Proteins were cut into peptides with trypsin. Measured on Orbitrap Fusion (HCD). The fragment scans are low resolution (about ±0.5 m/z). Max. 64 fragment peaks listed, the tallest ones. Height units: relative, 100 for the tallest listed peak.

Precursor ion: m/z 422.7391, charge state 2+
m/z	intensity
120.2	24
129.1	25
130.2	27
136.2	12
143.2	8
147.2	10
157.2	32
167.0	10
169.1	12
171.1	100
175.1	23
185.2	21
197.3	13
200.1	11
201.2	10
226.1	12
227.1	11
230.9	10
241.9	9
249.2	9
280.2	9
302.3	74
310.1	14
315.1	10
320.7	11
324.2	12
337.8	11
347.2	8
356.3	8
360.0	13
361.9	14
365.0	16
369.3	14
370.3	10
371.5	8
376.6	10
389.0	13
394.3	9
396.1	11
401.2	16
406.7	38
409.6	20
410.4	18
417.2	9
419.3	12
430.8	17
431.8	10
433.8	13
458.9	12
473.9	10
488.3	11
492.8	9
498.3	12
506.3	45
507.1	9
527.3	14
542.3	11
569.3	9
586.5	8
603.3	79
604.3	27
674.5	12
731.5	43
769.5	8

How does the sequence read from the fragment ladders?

At charge 2+, a precursor m/z of 422.7391 gives a neutral mass of 843.464 Da.

y ions in order from the C-terminus, measured from water plus a proton (19.018):
y1 175.1: +156.1 = R
y3 419.3: +244.2 = a gap that could be D + E, or F + P, or L/I + M, or M(+15.99) + P
y4 506.3: +87.0 = S
y5 603.3: +97.0 = P
y6 674.5: +71.2 = A
y7 731.5: +57.0 = G
From the final y ion to the whole peptide (MH+): 113.0 = L/I

Sequence with mass gaps: LGAPS<244.2>R. Read L as L or I.

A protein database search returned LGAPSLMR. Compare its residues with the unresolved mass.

244.2 = LM (calculated 244.125)
Its calculated mass is 843.464 Da, and the precursor gives 843.464.

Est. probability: 99%
Peak identities: 143.2 a2, 157.2 y1-H2O, 171.1 b2, 175.1 y1, 302.3 y5 2+, 401.2 y3-H2O, 419.3 y3, 488.3 y4-H2O, 506.3 y4, 507.1 y4 13C, 603.3 y5, 604.3 y5 13C, 674.5 y6, 731.5 y7